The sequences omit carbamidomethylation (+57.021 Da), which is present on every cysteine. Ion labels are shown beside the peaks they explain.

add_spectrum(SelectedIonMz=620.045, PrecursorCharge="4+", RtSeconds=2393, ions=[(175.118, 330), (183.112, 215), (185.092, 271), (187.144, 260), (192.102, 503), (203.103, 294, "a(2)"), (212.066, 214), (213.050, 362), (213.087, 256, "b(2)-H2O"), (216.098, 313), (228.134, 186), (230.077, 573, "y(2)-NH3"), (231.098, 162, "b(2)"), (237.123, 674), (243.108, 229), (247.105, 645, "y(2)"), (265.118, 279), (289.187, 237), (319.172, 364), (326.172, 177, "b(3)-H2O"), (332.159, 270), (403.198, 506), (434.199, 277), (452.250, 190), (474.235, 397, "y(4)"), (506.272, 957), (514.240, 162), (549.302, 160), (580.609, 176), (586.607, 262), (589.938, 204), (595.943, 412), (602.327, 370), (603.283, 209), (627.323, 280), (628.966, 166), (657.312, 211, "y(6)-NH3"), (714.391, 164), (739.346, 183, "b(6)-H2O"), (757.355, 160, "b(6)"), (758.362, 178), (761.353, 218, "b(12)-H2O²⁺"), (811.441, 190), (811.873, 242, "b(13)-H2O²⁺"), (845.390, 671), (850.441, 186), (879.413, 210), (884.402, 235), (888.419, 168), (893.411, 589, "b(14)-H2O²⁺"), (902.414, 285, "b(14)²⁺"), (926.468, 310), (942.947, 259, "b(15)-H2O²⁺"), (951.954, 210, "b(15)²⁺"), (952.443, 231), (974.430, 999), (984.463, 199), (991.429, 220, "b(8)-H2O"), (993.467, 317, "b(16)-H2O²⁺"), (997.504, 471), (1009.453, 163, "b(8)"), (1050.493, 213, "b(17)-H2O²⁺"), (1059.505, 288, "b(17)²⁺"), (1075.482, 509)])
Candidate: ETLEFHHDKHHQTYVTNLNN, 0.90
Modifications: none
Chemical formula: C108H157N33O35
Matched intensity: 31%
Bond coverage: 8 of 19
Source protein: Superoxide dismutase (sodB, Q1LR01)
Organism: Cupriavidus metallidurans
Observed mass: 2476.151 Da
Order not fixed by the main ion series: E1-T2, L3-H6, H7-D8, K9-Y14

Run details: organism=Cupriavidus metallidurans CH34. The sample: medium: Tris-buffered mineral salt medium with sodium gluconate. The protease used was trypsin. Mass spectrometer Orbitrap Exploris 480, fragmentation HCD.